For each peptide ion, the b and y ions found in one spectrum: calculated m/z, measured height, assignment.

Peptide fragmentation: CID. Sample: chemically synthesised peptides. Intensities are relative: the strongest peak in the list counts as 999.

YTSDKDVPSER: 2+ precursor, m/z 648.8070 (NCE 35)
265.118; 88 = b2 | 298.140; 2 = b5++ | 304.162; 18 = y2 | 352.150; 4 = b3 | 391.194; 31 = y3 | 405.187; 4 = b7++ | 415.722; 132 = y7++ | 453.714; 4 = b8++
467.177; 143 = b4 | 473.235; 49 = y8++ | 488.246; 999 = y4 | 497.230; 4 = b9++ | 516.751; 596 = y9++ | 561.751; 3 = b10++ | 567.275; 334 = y10++ | 587.315; 974 = y5
595.272; 178 = b5 | 702.342; 664 = y6 | 710.299; 407 = b6 | 809.368; 364 = b7 | 830.437; 311 = y7 | 906.420; 17 = b8 | 945.464; 146 = y8 | 993.452; 8 = b9
1032.496; 258 = y9 | 1122.495; 89 = b10 | 1133.543; 13 = y10

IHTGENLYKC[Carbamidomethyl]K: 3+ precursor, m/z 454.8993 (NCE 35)
147.113; 3 = y1 | 205.113; 5 = b4++ | 218.123; 1 = y3++ | 251.150; 205 = b2 | 299.655; 22 = y4++ | 307.143; 18 = y2 | 352.198; 31 = b3 | 356.197; 11 = y5++
383.198; 17 = b7++ | 409.219; 3 = b4 | 413.218; 100 = y6++ | 435.238; 56 = y3 | 477.739; 7 = y7++ | 506.250; 85 = y8++ | 538.262; 17 = b5 | 556.774; 999 = y9++
598.302; 66 = y4 | 608.793; 30 = b10++ | 625.303; 94 = y10++ | 652.305; 36 = b6 | 711.386; 3 = y5 | 765.389; 17 = b7 | 825.429; 4 = y6 | 928.452; 3 = b8
1011.493; 3 = y8 | 1056.547; 1 = b9

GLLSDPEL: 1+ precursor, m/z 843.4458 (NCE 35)
261.145; 7 = y2 | 284.197; 27 = b3 | 358.197; 999 = y3 | 371.229; 9 = b4 | 473.224; 146 = y4 | 486.256; 131 = b5 | 560.256; 135 = y5 | 583.309; 33 = b6
673.340; 173 = y6 | 712.351; 360 = b7 | 786.424; 4 = y7

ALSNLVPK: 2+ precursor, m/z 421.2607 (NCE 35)
147.113; 14 = y1 | 185.128; 239 = b2 | 244.166; 442 = y2 | 272.160; 22 = b3 | 329.200; 16 = y6++ | 343.234; 86 = y3 | 385.742; 51 = y7++ | 386.203; 51 = b4
456.318; 16 = y4 | 499.287; 67 = b5 | 570.361; 58 = y5 | 598.356; 308 = b6 | 657.393; 999 = y6 | 695.409; 16 = b7 | 770.477; 8 = y7

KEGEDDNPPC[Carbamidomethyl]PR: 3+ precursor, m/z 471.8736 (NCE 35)
136.589; 1 = y2++ | 158.087; 1 = b3++ | 175.119; 2 = y1 | 216.605; 1 = y3++ | 258.145; 5 = b2 | 265.131; 49 = y4++ | 272.172; 42 = y2 | 280.122; 1 = b5++
313.658; 999 = y5++ | 337.635; 12 = b6++ | 370.679; 57 = y6++ | 394.656; 140 = b7++ | 428.193; 11 = y7++ | 432.202; 50 = y3 | 443.183; 149 = b8++ | 444.209; 20 = b4
485.706; 2 = y8++ | 491.709; 10 = b9++ | 529.255; 714 = y4 | 559.236; 18 = b5 | 571.725; 19 = b10++ | 578.738; 5 = y10++ | 626.308; 226 = y5 | 643.259; 28 = y11++
674.263; 59 = b6 | 740.351; 5 = y6 | 788.306; 390 = b7 | 855.378; 1 = y7 | 885.358; 1 = b8 | 970.405; 1 = y8 | 982.411; 1 = b9 | 1099.447; 1 = y9
1142.442; 1 = b10

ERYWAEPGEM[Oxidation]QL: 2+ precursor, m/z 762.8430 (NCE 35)
260.160; 8 = y2 | 286.151; 14 = b2 | 407.196; 33 = y3 | 418.190; 1 = b6++ | 449.214; 13 = b3 | 495.227; 3 = b8++ | 536.238; 2 = y4 | 593.260; 11 = y5
633.266; 14 = b10++ | 635.294; 67 = b4 | 690.313; 999 = y6 | 697.296; 147 = b11++ | 706.331; 172 = b5 | 819.355; 118 = y7 | 835.373; 819 = b6 | 890.392; 47 = y8
932.426; 11 = b7 | 989.448; 9 = b8 | 1076.472; 15 = y9 | 1118.490; 53 = b9 | 1239.535; 32 = y10 | 1265.526; 38 = b10 | 1393.584; 1 = b11 | 1395.636; 1 = y11

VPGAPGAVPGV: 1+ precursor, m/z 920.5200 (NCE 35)
272.160; 20 = y3 | 325.187; 143 = b4 | 371.229; 12 = y4 | 422.240; 10 = b5 | 442.266; 1 = y5 | 479.261; 26 = b6 | 499.287; 1 = y6 | 550.298; 400 = b7
596.340; 331 = y7 | 649.367; 999 = b8 | 667.377; 16 = y8 | 724.399; 22 = y9 | 746.420; 18 = b9 | 803.441; 33 = b10 | 821.452; 45 = y10